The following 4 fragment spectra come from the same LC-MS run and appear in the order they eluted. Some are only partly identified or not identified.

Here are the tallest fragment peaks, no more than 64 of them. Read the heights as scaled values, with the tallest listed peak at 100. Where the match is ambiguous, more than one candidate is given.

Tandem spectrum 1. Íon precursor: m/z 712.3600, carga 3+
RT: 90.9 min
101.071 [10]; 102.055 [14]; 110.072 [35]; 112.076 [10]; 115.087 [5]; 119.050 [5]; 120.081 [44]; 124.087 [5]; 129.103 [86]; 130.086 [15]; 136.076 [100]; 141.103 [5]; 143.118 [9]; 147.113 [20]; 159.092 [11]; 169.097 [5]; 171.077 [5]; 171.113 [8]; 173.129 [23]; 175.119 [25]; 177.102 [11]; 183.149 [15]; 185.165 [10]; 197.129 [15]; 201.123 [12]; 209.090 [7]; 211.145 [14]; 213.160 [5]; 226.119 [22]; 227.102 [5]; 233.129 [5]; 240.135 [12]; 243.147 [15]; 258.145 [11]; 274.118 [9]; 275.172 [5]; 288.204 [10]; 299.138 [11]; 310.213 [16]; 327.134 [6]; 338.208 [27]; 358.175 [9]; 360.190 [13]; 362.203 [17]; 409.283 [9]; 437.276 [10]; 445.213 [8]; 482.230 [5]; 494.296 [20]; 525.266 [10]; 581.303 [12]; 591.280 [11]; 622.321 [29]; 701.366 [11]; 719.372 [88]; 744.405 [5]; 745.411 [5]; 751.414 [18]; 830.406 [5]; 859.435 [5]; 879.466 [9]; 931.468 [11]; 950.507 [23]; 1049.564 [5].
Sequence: Q[Deamidated]LIVGVNKMDSTEPPYSQK [50%] or QLIVGVN[Deamidated]KMDSTEPPYSQK [35%]
Marked peaks (first sequence):
101.071 [10] = Imm-Q; 102.055 [14] = a1; 110.072 [35] = unassigned; 112.076 [10] = unassigned; 115.087 [5] = unassigned; 119.050 [5] = unassigned; 120.081 [44] = unassigned; 124.087 [5] = unassigned; 129.103 [86] = y1-H2O; 130.086 [15] = y1-NH3; 136.076 [100] = Imm-Y; 141.103 [5] = unassigned; 143.118 [9] = unassigned; 147.113 [20] = y1; 159.092 [11] = unassigned; 169.097 [5] = unassigned; 171.077 [5] = unassigned; 171.113 [8] = unassigned; 173.129 [23] = unassigned; 175.119 [25] = unassigned; 177.102 [11] = unassigned; 183.149 [15] = unassigned; 185.165 [10] = unassigned; 197.129 [15] = unassigned; 201.123 [12] = unassigned; 209.090 [7] = unassigned; 211.145 [14] = unassigned; 213.160 [5] = unassigned; 226.119 [22] = unassigned; 227.102 [5] = unassigned; 233.129 [5] = unassigned; 240.135 [12] = unassigned; 243.147 [15] = unassigned; 258.145 [11] = y2-NH3; 274.118 [9] = unassigned; 275.172 [5] = y2; 288.204 [10] = unassigned; 299.138 [11] = unassigned; 310.213 [16] = unassigned; 327.134 [6] = unassigned; 338.208 [27] = b3-H2O; 358.175 [9] = PPY internal; 360.190 [13] = y6(2+); 362.203 [17] = y3; 409.283 [9] = unassigned; 437.276 [10] = b4-H2O; 445.213 [8] = unassigned; 482.230 [5] = unassigned; 494.296 [20] = b5-H2O; 525.266 [10] = y4; 581.303 [12] = unassigned; 591.280 [11] = unassigned; 622.321 [29] = y5; 701.366 [11] = y6-H2O; 719.372 [88] = y6; 744.405 [5] = unassigned; 745.411 [5] = unassigned; 751.414 [18] = unassigned; 830.406 [5] = y7-H2O; 859.435 [5] = unassigned; 879.466 [9] = unassigned; 931.468 [11] = unassigned; 950.507 [23] = unassigned; 1049.564 [5] = unassigned.

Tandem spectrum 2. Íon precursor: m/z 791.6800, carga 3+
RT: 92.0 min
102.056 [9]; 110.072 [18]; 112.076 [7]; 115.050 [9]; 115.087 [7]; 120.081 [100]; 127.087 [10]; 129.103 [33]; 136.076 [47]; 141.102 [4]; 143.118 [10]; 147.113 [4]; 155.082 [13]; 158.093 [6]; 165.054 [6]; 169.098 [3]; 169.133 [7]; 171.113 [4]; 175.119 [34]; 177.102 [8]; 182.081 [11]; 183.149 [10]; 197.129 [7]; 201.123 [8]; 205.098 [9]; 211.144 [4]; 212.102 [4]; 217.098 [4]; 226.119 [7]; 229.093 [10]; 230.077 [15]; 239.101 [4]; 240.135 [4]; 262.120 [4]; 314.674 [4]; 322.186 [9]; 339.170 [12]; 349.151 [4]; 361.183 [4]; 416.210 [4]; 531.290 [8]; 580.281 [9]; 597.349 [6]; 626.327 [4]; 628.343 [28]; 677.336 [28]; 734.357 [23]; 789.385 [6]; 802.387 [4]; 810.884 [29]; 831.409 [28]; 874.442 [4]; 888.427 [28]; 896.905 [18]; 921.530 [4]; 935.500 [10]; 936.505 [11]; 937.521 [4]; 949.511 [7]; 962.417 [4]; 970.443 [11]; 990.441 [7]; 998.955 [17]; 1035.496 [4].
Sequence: GGN[Deamidated]FGFGDSRGGGGNFGPGPGSNFR [90%] or GGNFGFGDSRGGGGNFGPGPGSNFR at M+1 [5%]
Marked peaks (first sequence):
102.056 [9] = unassigned; 110.072 [18] = unassigned; 112.076 [7] = unassigned; 115.050 [9] = b2; 115.087 [7] = unassigned; 120.081 [100] = Imm-F; 127.087 [10] = GP-CO internal; 129.103 [33] = unassigned; 136.076 [47] = unassigned; 141.102 [4] = unassigned; 143.118 [10] = unassigned; 147.113 [4] = unassigned; 155.082 [13] = GP internal; 158.093 [6] = y1-NH3; 165.054 [6] = unassigned; 169.098 [3] = unassigned; 169.133 [7] = unassigned; 171.113 [4] = unassigned; 175.119 [34] = y1; 177.102 [8] = FG-CO internal; 182.081 [11] = unassigned; 183.149 [10] = unassigned; 197.129 [7] = unassigned; 201.123 [8] = unassigned; 205.098 [9] = FG internal; 211.144 [4] = unassigned; 212.102 [4] = GPG internal; 217.098 [4] = unassigned; 226.119 [7] = unassigned; 229.093 [10] = GGN internal; 230.077 [15] = b3; 239.101 [4] = unassigned; 240.135 [4] = unassigned; 262.120 [4] = NF internal; 314.674 [4] = unassigned; 322.186 [9] = y2; 339.170 [12] = y6(2+); 349.151 [4] = SNF internal; 361.183 [4] = unassigned; 416.210 [4] = y8(2+); 531.290 [8] = unassigned; 580.281 [9] = y5; 597.349 [6] = unassigned; 626.327 [4] = unassigned; 628.343 [28] = unassigned; 677.336 [28] = y6; 734.357 [23] = y7; 789.385 [6] = unassigned; 802.387 [4] = unassigned; 810.884 [29] = y17(2+); 831.409 [28] = y8; 874.442 [4] = unassigned; 888.427 [28] = y9; 896.905 [18] = y19(2+); 921.530 [4] = unassigned; 935.500 [10] = unassigned; 936.505 [11] = unassigned; 937.521 [4] = unassigned; 949.511 [7] = unassigned; 962.417 [4] = unassigned; 970.443 [11] = y20(2+); 990.441 [7] = y21-NH3(2+); 998.955 [17] = y21(2+); 1035.496 [4] = y10.

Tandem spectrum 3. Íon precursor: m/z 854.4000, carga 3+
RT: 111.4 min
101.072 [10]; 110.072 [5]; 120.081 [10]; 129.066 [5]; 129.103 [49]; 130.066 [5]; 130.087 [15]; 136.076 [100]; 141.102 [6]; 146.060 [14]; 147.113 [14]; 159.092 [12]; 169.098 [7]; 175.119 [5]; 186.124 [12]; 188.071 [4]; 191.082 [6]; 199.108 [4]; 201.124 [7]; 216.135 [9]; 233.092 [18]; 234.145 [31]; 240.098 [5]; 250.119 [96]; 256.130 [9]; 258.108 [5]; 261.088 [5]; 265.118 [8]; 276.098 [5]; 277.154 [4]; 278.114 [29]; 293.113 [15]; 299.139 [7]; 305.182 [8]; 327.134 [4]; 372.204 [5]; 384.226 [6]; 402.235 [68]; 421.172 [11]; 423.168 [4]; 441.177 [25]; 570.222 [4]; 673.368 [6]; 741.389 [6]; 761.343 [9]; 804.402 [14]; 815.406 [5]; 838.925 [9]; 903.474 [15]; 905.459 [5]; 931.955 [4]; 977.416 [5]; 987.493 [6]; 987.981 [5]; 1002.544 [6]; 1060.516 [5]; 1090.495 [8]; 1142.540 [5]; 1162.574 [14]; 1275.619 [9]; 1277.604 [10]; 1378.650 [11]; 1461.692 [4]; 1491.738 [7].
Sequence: NYYEQWGKLTDC[Carbamidomethyl]VVMRDPASK at M+1 [70%] or NYYEQ[Deamidated]WGKLTDC[Carbamidomethyl]VVMRDPASK [20%]
Marked peaks (first sequence):
101.072 [10] = Imm-Q; 110.072 [5] = unassigned; 120.081 [10] = unassigned; 129.066 [5] = unassigned; 129.103 [49] = y1-H2O; 130.066 [5] = unassigned; 130.087 [15] = y1-NH3; 136.076 [100] = Imm-Y; 141.102 [6] = PA-CO internal; 146.060 [14] = unassigned; 147.113 [14] = y1; 159.092 [12] = Imm-W; 169.098 [7] = PA internal; 175.119 [5] = unassigned; 186.124 [12] = GK internal; 188.071 [4] = unassigned; 191.082 [6] = unassigned; 199.108 [4] = unassigned; 201.124 [7] = unassigned; 216.135 [9] = y2-H2O; 233.092 [18] = unassigned; 234.145 [31] = y2; 240.098 [5] = EQ-H2O internal; 250.119 [96] = a2; 256.130 [9] = PAS internal; 258.108 [5] = EQ internal; 261.088 [5] = b2-NH3; 265.118 [8] = YE-CO internal; 276.098 [5] = unassigned; 277.154 [4] = unassigned; 278.114 [29] = b2; 293.113 [15] = YE internal; 299.139 [7] = YY-CO internal; 305.182 [8] = y3; 327.134 [4] = YY internal; 372.204 [5] = WGK internal; 384.226 [6] = y4-H2O; 402.235 [68] = y4; 421.172 [11] = YEQ internal; 423.168 [4] = b3-H2O; 441.177 [25] = b3; 570.222 [4] = b4; 673.368 [6] = y6; 741.389 [6] = unassigned; 761.343 [9] = unassigned; 804.402 [14] = y7; 815.406 [5] = unassigned; 838.925 [9] = y15(2+); 903.474 [15] = y8; 905.459 [5] = unassigned; 931.955 [4] = unassigned; 977.416 [5] = unassigned; 987.493 [6] = y17-NH3(2+); 987.981 [5] = unassigned; 1002.544 [6] = y9; 1060.516 [5] = y18(2+); 1090.495 [8] = unassigned; 1142.540 [5] = unassigned; 1162.574 [14] = y10; 1275.619 [9] = unassigned; 1277.604 [10] = y11; 1378.650 [11] = y12; 1461.692 [4] = unassigned; 1491.738 [7] = y13.

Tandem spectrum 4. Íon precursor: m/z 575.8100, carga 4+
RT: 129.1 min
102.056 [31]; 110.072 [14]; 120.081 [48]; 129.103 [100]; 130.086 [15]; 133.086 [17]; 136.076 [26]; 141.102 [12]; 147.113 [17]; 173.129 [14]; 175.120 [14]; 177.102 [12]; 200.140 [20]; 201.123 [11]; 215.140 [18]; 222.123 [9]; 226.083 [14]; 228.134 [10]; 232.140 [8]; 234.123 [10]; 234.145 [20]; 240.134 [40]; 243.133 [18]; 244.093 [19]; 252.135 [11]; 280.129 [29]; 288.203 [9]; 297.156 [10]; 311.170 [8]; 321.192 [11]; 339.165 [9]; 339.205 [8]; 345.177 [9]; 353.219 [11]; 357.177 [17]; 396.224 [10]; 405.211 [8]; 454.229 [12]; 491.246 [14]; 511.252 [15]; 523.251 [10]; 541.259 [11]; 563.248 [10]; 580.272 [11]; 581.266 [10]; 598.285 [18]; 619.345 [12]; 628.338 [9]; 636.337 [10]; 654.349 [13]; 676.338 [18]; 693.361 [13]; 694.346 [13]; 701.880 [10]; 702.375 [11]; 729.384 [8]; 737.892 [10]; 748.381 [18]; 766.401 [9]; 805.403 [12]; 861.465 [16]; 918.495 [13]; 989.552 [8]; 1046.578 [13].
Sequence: [Acetyl]-QKVDSLLENLEKIEKEQSK [85%]
Marked peaks:
102.056 [31] = Imm-E; 110.072 [14] = unassigned; 120.081 [48] = unassigned; 129.103 [100] = y1-H2O; 130.086 [15] = y1-NH3; 133.086 [17] = unassigned; 136.076 [26] = unassigned; 141.102 [12] = unassigned; 147.113 [17] = y1; 173.129 [14] = unassigned; 175.120 [14] = unassigned; 177.102 [12] = unassigned; 200.140 [20] = unassigned; 201.123 [11] = unassigned; 215.140 [18] = unassigned; 222.123 [9] = unassigned; 226.083 [14] = unassigned; 228.134 [10] = unassigned; 232.140 [8] = unassigned; 234.123 [10] = unassigned; 234.145 [20] = y2; 240.134 [40] = unassigned; 243.133 [18] = unassigned; 244.093 [19] = unassigned; 252.135 [11] = unassigned; 280.129 [29] = unassigned; 288.203 [9] = unassigned; 297.156 [10] = unassigned; 311.170 [8] = unassigned; 321.192 [11] = unassigned; 339.165 [9] = unassigned; 339.205 [8] = unassigned; 345.177 [9] = y3-NH3; 353.219 [11] = unassigned; 357.177 [17] = unassigned; 396.224 [10] = unassigned; 405.211 [8] = unassigned; 454.229 [12] = unassigned; 491.246 [14] = y4; 511.252 [15] = unassigned; 523.251 [10] = unassigned; 541.259 [11] = unassigned; 563.248 [10] = unassigned; 580.272 [11] = unassigned; 581.266 [10] = unassigned; 598.285 [18] = unassigned; 619.345 [12] = y5; 628.338 [9] = unassigned; 636.337 [10] = unassigned; 654.349 [13] = unassigned; 676.338 [18] = unassigned; 693.361 [13] = unassigned; 694.346 [13] = unassigned; 701.880 [10] = unassigned; 702.375 [11] = unassigned; 729.384 [8] = y12-NH3(2+); 737.892 [10] = y12(2+); 748.381 [18] = y6; 766.401 [9] = unassigned; 805.403 [12] = unassigned; 861.465 [16] = y7; 918.495 [13] = unassigned; 989.552 [8] = y8; 1046.578 [13] = unassigned.

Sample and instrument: The sample is from Homo sapiens. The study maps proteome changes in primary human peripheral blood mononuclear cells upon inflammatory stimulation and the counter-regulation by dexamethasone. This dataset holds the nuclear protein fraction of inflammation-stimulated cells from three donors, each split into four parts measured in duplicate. Sample details: material: peripheral blood mononuclear cells; treatment: inflammatory stimulation; extract: nuclear proteins; method: Q Exactive LC-MS/MS. Proteins were proteolysed with trypsin. Fragmented by HCD.